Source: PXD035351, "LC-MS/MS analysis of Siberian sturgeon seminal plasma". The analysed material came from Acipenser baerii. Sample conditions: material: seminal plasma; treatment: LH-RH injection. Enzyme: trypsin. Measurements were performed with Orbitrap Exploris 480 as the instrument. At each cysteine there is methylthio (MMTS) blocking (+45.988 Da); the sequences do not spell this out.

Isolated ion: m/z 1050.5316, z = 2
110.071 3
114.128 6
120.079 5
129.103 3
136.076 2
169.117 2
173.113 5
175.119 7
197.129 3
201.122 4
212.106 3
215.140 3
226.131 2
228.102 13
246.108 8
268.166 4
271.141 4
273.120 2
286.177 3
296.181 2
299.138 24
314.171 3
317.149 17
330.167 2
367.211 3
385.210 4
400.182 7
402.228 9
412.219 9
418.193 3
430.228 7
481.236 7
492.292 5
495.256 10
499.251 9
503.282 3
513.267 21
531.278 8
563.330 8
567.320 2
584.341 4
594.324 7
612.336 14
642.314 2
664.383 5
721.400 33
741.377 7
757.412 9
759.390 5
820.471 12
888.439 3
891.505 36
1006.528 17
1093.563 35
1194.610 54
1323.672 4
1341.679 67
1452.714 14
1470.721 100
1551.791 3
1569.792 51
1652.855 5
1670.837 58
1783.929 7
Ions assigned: 175.119: y1 +R; 492.292: y4 +LGF; 563.330: y5 +A; 664.383: y6 +T; 721.400: y7 +G; 820.471: y8 +V; 891.505: y9 +A; 1006.528: y10 +D; 1093.563: y11 +S; 1194.610: y12 +T; 1341.679: y13 +F; 1470.721: y14 +E; 1569.792: y15 +V; 1670.837: y16 +T; 1783.929: y17 +L; 246.108: b3 +SGT; 317.149: b4 +A; 430.228: b5 +L; 531.278: b6 +T; 759.390: b8 +VE; 495.256: y10-NH3^2; 1323.672: y13-H2O; 1452.714: y14-H2O; 1551.791: y15-H2O; 299.138: b4-H2O; 412.219: b5-H2O; 513.267: b6-H2O; 612.336: b7-H2O; 741.377: b8-H2O; 888.439: b9-H2O; 503.282: a6; 197.129: LT-H2O internal; 201.122: TV internal; 215.140: LT internal; 268.166: TAL-H2O internal; 286.177: TAL internal; 330.167: TVE internal; 120.079: Imm-F
Proposed peptide: SGTALTVEFTSDAVGTALGFR
How sure: 0.99
Competing matches: none found
Monoisotopic mass: 2099.0535 Da; Bonds covered: 16 of 20; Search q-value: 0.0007; Termini: one end was not made by the enzyme; Residues the ladder does not order: S1-T3, L18-F20